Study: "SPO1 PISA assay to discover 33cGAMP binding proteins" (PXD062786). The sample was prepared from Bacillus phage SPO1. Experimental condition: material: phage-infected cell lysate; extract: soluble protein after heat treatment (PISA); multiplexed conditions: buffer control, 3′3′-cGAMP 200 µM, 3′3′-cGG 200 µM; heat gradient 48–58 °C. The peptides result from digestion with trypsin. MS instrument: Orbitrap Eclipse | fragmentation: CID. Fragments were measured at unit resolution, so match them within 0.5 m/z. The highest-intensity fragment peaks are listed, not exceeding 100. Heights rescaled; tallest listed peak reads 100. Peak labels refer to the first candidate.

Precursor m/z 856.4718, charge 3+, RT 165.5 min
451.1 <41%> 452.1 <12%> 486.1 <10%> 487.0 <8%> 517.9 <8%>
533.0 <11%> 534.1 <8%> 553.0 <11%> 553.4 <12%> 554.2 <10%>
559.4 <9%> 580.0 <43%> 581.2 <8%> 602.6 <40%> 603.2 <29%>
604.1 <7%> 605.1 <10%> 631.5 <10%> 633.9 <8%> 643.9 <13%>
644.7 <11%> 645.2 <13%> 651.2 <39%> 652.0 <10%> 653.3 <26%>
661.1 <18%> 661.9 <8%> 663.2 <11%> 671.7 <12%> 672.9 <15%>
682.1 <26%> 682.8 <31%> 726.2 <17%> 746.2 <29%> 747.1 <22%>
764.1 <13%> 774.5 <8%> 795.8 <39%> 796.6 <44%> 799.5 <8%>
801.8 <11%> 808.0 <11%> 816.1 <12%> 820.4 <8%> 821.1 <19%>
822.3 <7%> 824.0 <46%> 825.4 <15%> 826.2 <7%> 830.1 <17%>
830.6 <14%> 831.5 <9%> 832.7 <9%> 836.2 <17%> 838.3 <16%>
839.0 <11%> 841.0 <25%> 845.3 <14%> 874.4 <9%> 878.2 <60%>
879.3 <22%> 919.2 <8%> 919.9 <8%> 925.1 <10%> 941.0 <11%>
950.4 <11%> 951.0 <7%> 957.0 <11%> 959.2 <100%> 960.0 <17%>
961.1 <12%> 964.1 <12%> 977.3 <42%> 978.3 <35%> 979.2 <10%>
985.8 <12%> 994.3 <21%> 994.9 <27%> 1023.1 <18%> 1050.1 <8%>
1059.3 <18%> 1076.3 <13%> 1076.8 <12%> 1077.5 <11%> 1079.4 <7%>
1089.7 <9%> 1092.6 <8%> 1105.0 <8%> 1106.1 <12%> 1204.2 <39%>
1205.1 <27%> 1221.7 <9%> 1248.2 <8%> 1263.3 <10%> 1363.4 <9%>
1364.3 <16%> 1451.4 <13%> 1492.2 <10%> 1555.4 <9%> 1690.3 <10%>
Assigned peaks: 451.1 = y1, 580.0 = y2, 651.2 = y3, 764.1 = y4, 878.2 = y5, 977.3 = y6, 1076.3 = y7, 631.5 = y9++, 1363.4 = y10, 682.8 = y10++, 874.4 = y14++, 820.4 = b5, 919.2 = b6, 1204.2 = b9, 602.6 = b9++, 653.3 = b10++, 795.8 = b13++, 845.3 = b14++, 994.3 = b17++, 746.2 = b12++ or y4-H2O, 959.2 = y16++ or b16++, 1059.3 = y7-NH3 or b18++, 452.1 = y1 isotope, 581.2 = y2 isotope, 652.0 = y3 isotope, 879.3 = y5 isotope, 1205.1 = b9 isotope
Candidate: [TMTpro]-DETGIVDAVTDAVVNLAEK[TMTpro] (prob. 0.99)
Calculated monoisotopic mass: 2566.3987 Da; Precursor error: -2.0 ppm; Intensity explained: 43%; Backbone bonds with an ion: 11 of 18; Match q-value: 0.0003; Protein match: Gp19.4 (19.4, B6V2R5); Location: 42-60; Taxon: Bacillus phage; Observed mass: 2566.394 Da